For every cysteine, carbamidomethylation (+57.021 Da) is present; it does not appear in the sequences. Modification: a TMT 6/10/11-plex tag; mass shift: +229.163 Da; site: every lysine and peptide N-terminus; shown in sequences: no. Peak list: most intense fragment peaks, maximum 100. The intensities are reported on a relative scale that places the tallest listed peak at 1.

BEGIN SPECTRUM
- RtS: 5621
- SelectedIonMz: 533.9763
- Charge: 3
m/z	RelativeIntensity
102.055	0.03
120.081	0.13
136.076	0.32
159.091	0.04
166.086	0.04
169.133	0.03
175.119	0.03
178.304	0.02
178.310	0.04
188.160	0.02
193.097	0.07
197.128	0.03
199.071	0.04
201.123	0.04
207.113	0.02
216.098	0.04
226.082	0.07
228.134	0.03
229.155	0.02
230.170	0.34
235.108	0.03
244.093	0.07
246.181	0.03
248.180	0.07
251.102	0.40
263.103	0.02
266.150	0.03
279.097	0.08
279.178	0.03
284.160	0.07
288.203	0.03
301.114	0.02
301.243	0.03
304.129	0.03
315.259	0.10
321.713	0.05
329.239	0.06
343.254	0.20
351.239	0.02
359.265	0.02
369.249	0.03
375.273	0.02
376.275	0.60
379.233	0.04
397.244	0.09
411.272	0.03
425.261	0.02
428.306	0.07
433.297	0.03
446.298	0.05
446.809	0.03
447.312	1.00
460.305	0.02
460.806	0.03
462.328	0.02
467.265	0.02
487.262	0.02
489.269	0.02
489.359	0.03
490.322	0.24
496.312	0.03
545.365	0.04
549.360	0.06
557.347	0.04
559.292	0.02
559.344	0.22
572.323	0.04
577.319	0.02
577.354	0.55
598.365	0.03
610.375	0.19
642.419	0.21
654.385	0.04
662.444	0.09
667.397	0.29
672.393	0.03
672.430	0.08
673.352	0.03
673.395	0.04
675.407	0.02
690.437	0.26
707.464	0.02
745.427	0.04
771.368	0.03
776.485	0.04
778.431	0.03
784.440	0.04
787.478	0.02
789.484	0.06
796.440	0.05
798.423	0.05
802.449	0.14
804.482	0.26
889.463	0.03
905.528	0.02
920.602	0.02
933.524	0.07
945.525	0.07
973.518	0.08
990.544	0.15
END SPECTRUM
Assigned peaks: 376.275 -> y1 | 447.312 -> y2 | 610.375 -> y3 | 667.397 -> y4 | 796.440 -> y5 | 343.254 -> b1 | 490.322 -> b2 | 577.354 -> b3 | 690.437 -> b4 | 804.482 -> b5 | 933.524 -> b6 | 990.544 -> b7 | 778.431 -> y5-18 | 559.344 -> b3-18 | 672.430 -> b4-18 | 973.518 -> b7-17 | 315.259 -> a1 | 462.328 -> a2 | 549.360 -> a3 | 662.444 -> a4 | 776.485 -> a5 | 905.528 -> a6 | 201.123 -> int(SL) | 207.113 -> int(FS-28) | 216.098 -> int(NE-28) | 226.082 -> int(NE-18) | 228.134 -> int(LN) | 235.108 -> int(FS) | 244.093 -> int(NE) | 301.114 -> int(NEG) | 102.055 -> imm E | 120.081 -> imm F | 136.076 -> imm Y | 230.170 -> intact tag
Top hit: IFSLNEGYAK
Certainty: confident
Chemical formula: C69[13C]8H120N14[15N]2O20; Calculated mass: 1598.9074 Da; Cleavages seen: 9 of 9; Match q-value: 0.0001; Organism: Mus musculus; Precursor neutral mass: 1598.907 Da; Order taken from the database: none

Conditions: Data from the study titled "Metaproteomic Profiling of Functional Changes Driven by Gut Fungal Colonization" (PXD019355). The specimen is from Mus musculus. Conditions of this sample: material: jejunal tissue. Enzyme used for proteolysis: trypsin. Fragmentation by HCD; spectra measured on Orbitrap Fusion Lumos.